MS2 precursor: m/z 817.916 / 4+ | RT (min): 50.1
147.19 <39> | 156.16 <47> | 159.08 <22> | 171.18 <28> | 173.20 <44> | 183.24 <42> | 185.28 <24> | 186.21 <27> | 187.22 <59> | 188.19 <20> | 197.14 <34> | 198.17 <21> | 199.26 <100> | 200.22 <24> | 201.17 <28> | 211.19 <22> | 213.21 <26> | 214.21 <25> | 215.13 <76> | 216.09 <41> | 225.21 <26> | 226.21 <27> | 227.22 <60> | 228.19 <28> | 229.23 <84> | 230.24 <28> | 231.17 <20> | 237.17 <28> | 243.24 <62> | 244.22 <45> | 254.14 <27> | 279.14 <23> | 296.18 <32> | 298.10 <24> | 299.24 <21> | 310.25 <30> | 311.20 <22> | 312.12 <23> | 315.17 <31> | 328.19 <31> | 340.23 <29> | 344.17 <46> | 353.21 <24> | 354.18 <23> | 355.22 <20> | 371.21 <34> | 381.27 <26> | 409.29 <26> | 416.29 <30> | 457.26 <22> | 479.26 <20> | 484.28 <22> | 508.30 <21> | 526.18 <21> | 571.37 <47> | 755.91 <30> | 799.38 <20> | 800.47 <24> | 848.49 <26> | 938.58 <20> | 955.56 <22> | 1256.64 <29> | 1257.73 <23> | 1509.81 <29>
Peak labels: 147.19 is y1 +K, 315.17 is y3 +PA, 416.29 is y4 +T, 799.38 is y7 +HMD, 1256.64 is y12, 1509.81 is y15 +PGV, 955.56 is b9, 201.17 is y2-NH3, 296.18 is b3-NH3, 409.29 is b4-NH3, 508.30 is b5-NH3, 938.58 is b9-NH3
Assignment: QSPLVTELSLYDVVNTPGVAADLSHMDTPAK
P(correct): 90%
Modifications: none
Monoisotopic mass: 3267.6333 Da
Intensity explained: 16%
Backbone bonds with an ion: 7 of 30
From protein: Malate dehydrogenase (408950, A0A7M7R6T1)
Observed mass: 3267.635 Da

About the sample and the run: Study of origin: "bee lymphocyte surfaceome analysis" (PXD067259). The sample analysed here came from Apis mellifera. Experimental condition: material: hemocytes; extract: cell-surface tryptic shaving peptides. Cleaved with trypsin. The instrument was Orbitrap Exploris 240, and the fragmentation method was HCD. Fragment m/z values are accurate only to about 0.5.